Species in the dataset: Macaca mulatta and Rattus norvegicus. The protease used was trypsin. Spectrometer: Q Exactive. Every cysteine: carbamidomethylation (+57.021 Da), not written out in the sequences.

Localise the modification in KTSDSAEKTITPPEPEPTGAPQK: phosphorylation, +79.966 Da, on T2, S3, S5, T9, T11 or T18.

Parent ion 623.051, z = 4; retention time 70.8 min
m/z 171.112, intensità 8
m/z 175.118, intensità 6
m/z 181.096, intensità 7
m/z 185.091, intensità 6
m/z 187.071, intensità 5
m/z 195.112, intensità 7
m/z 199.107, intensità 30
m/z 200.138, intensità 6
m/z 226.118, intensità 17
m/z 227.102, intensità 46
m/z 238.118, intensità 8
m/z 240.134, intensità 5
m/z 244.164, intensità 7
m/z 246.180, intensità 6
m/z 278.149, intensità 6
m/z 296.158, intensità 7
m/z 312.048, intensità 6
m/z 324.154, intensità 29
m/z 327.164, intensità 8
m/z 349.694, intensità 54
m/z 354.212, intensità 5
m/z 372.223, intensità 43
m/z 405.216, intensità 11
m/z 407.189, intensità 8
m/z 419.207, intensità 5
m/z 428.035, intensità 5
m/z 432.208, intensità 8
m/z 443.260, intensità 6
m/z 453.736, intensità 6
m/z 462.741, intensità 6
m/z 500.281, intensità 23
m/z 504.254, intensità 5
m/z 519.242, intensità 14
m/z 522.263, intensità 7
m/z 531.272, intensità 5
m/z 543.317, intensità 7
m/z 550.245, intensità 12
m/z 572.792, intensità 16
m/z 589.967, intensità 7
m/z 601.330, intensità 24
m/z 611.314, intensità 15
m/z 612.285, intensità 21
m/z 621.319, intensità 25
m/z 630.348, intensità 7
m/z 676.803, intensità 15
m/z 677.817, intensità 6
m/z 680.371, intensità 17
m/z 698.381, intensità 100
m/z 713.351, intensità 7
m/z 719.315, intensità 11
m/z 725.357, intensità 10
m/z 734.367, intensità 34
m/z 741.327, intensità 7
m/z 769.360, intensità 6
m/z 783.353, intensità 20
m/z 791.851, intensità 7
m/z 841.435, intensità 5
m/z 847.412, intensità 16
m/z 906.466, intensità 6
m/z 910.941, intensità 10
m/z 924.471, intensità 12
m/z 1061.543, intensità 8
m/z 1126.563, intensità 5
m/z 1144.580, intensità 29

Answer: T11 (KTSDSAEKTIT[+79.9663]PPEPEPTGAPQK). Ion(s) b10(2+) at 531.272 and b10 at 1061.543: match for T11, no match for T9. Ion evidence (b5 at 519.242, b7 at 719.315 and b10 at 1061.543) fits T11, not S5. What is seen for y7(2+) at 349.694, y6 at 601.330 and y7 at 698.381 fits T11 and does not fit T18.

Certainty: good
Explained peaks: int(PT-CO) 171.112, int(PT-H2O) 181.096, int(PP) 195.112, int(PT) 199.107, int(PQ) 226.118, int(PE) 227.102, int(PPE) 324.154, int(PTGA) 327.164, y7(2+) 349.694, y3-H2O 354.212, y3 372.223, b4 432.208, y4 443.260, y9-H2O(2+) 453.736, y9(2+) 462.741, y5 500.281, b5 519.242, b10(2+) 531.272, int(PPEPE) 550.245, b11-H3PO4(2+) 572.792, y6 601.330, b12-H3PO4(2+) 621.319, y7-H2O 680.371, y7 698.381, b7 719.315, b14-H3PO4(2+) 734.367, b14(2+) 783.353, b8 847.412, y9-H2O 906.466, y9 924.471, b10 1061.543, b11-H3PO4 1144.580